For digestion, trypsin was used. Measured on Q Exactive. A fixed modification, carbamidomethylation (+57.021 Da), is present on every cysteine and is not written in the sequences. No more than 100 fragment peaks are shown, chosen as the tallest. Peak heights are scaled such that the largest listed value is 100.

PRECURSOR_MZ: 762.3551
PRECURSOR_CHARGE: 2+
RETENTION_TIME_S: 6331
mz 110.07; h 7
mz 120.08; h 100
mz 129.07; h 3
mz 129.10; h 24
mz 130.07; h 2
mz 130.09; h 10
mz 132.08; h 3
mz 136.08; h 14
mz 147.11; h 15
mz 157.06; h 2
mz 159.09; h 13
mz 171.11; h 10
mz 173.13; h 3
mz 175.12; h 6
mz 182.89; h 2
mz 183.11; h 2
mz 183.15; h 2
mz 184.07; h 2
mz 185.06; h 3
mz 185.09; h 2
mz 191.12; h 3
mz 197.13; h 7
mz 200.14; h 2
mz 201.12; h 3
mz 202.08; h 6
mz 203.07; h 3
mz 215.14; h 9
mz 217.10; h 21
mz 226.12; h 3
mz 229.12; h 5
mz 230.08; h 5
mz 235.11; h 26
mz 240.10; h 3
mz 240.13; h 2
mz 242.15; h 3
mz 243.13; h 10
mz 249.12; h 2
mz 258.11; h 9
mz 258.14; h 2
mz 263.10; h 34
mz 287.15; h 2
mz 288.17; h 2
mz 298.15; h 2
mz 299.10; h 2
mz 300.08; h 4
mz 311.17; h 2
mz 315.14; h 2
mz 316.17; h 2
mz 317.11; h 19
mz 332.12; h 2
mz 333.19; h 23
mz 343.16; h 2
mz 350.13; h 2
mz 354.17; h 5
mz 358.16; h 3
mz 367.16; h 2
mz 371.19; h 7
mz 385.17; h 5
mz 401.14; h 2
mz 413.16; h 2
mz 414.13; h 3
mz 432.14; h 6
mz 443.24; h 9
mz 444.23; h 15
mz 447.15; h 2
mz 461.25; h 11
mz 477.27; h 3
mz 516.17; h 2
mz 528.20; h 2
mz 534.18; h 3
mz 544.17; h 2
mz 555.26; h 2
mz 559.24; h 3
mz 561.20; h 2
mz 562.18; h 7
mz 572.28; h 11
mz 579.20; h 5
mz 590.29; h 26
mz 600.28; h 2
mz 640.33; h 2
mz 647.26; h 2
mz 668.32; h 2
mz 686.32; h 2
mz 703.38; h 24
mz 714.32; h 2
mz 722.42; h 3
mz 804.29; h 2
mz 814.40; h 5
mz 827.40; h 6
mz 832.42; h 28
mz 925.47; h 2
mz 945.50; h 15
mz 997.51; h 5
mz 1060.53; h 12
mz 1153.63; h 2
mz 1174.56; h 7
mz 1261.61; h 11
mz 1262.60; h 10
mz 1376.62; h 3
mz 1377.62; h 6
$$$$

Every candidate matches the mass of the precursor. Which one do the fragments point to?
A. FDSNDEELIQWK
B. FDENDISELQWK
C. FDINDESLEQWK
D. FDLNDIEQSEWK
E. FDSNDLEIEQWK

The answer is FDSNDLEIEQWK, option E.

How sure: 0.99
Fragment matches:
- y1, 147.11
- y2, 333.19
- y3, 461.25
- y4, 590.29
- y5, 703.38
- y6, 832.42
- y7, 945.50
- y8, 1060.53
- y9, 1174.56
- y10, 1261.61
- y11, 1376.62
- b2, 263.10
- b3, 350.13
- b5, 579.20
- y1-H2O, 129.10
- y1-NH3, 130.09
- y2-NH3, 316.17
- y3-H2O, 443.24
- y3-NH3, 444.23
- y4-H2O, 572.28
- y6-H2O, 814.40
- b3-H2O, 332.12
- b4-NH3, 447.15
- b5-H2O, 561.20
- b5-NH3, 562.18
- a2, 235.11
- int. SN-H2O, 184.07
- int. DS-H2O, 185.06
- int. DL-CO, 201.12
- int. SN, 202.08
- int. DS, 203.07
- int. LE-CO, 215.14
- int. DL, 229.12
- int. ND, 230.08
- int. EQ-H2O, 240.10
- int. LE, 243.13
- int. EQ, 258.11
- int. DSN-H2O, 299.10
- int. DSN, 317.11
- int. NDL, 343.16
- int. DLE, 358.16
- int. IEQ, 371.19
- int. DSND, 432.14
- imm F, 120.08
- imm W, 159.09